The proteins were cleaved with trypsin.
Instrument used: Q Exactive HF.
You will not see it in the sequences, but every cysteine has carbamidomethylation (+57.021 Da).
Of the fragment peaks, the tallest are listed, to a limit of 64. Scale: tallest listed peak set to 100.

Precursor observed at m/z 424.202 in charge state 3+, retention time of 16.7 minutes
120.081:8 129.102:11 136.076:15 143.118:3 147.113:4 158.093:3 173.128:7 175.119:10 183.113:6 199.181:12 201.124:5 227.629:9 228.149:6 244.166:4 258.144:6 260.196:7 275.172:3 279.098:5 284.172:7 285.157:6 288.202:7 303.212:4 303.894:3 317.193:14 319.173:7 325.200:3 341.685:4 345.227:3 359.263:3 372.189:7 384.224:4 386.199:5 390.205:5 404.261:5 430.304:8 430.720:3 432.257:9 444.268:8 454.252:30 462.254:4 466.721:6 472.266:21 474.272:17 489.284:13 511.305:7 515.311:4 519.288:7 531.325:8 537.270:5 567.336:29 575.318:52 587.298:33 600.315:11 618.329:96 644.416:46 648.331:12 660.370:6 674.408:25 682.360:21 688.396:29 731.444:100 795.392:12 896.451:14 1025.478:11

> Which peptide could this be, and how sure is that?
RAPFDM(+15.99)FDQK, almost certain, 99%

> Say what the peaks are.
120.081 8 imm(F)
129.102 11 y1-H2O
136.076 15 unassigned
143.118 3 unassigned
147.113 4 y1
158.093 3 unassigned
173.128 7 unassigned
175.119 10 unassigned
183.113 6 unassigned
199.181 12 unassigned
201.124 5 unassigned
227.629 9 b4-H2O^2+
228.149 6 b2
244.166 4 unassigned
258.144 6 y2-NH3
260.196 7 unassigned
275.172 3 y2
279.098 5 unassigned
284.172 7 unassigned
285.157 6 unassigned
288.202 7 unassigned
303.212 4 unassigned
303.894 3 unassigned
317.193 14 unassigned
319.173 7 unassigned
325.200 3 b3
341.685 4 unassigned
345.227 3 unassigned
359.263 3 unassigned
372.189 7 y3-H2O
384.224 4 unassigned
386.199 5 unassigned
390.205 5 y3
404.261 5 unassigned
430.304 8 unassigned
430.720 3 unassigned
432.257 9 unassigned
444.268 8 unassigned
454.252 30 b4-H2O
462.254 4 unassigned
466.721 6 unassigned
472.266 21 b4
474.272 17 unassigned
489.284 13 unassigned
511.305 7 unassigned
515.311 4 unassigned
519.288 7 unassigned
531.325 8 unassigned
537.270 5 y4
567.336 29 unassigned
575.318 52 unassigned
587.298 33 b5
600.315 11 unassigned
618.329 96 unassigned
644.416 46 unassigned
648.331 12 unassigned
660.370 6 unassigned
674.408 25 unassigned
682.360 21 unassigned
688.396 29 unassigned
731.444 100 unassigned
795.392 12 unassigned
896.451 14 unassigned
1025.478 11 unassigned

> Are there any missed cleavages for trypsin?
The number of missed sites is 1: after R1.